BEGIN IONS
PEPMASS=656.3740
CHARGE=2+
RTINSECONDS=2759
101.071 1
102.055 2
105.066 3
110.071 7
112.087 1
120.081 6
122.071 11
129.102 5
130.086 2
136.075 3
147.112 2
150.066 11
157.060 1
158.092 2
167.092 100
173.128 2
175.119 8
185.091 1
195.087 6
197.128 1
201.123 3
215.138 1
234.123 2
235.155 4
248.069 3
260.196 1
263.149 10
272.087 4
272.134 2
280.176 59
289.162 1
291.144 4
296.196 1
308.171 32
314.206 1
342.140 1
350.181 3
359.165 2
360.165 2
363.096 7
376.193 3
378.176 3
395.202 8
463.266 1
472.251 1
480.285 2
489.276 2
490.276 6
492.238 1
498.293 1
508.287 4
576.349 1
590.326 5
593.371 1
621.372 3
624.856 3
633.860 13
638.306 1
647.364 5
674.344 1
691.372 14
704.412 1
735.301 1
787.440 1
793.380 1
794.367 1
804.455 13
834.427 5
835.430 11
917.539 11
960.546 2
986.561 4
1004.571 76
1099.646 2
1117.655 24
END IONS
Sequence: (cam)-HLSLLTTLSNR
Conf.: weak
Other possibilities: H(cam)LSLLTTLSNR, weak
Source protein: Vitamin D-binding protein (GC, P02774); Measured neutral mass: 1310.733 Da
Fragment ions under the best match:
m/z 110.071: imm(H)
m/z 112.087: imm(R-NH3)
m/z 158.092: y(1)-NH3
m/z 167.092: a(1)
m/z 173.128: int LS-CO
m/z 175.119: y(1)
m/z 195.087: b(1)
m/z 197.128: int LT-H2O
m/z 201.123: int LS
m/z 215.138: int LT
m/z 272.134: y(2)-NH3
m/z 280.176: a(2)
m/z 289.162: y(2)
m/z 296.196: int LSL-H2O
m/z 308.171: b(2)
m/z 314.206: int LSL
m/z 359.165: y(3)-NH3
m/z 376.193: y(3)
m/z 395.202: b(3)
m/z 472.251: y(4)-NH3
m/z 489.276: y(4)
m/z 490.276: b(4)-H2O
m/z 508.287: b(4)
m/z 590.326: y(5)
m/z 621.372: b(5)
m/z 647.364: parent-H2O^2
m/z 674.344: y(6)-NH3
m/z 691.372: y(6)
m/z 704.412: b(6)-H2O
m/z 804.455: y(7)
m/z 917.539: y(8)
m/z 986.561: y(9)-H2O
m/z 1004.571: y(9)
m/z 1099.646: y(10)-H2O
m/z 1117.655: y(10)

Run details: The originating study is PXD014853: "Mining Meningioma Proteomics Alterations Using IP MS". This sample is of Homo sapiens origin. Recorded for this sample: material: brain tumor tissue lysate; treatment: immunoprecipitation with anti-ANXA2 antibody; extract: ANXA2 immunoprecipitate, SDS-PAGE separated. Peptides were produced with trypsin as the protease. Instrument = Q Exactive; fragmentation = HCD.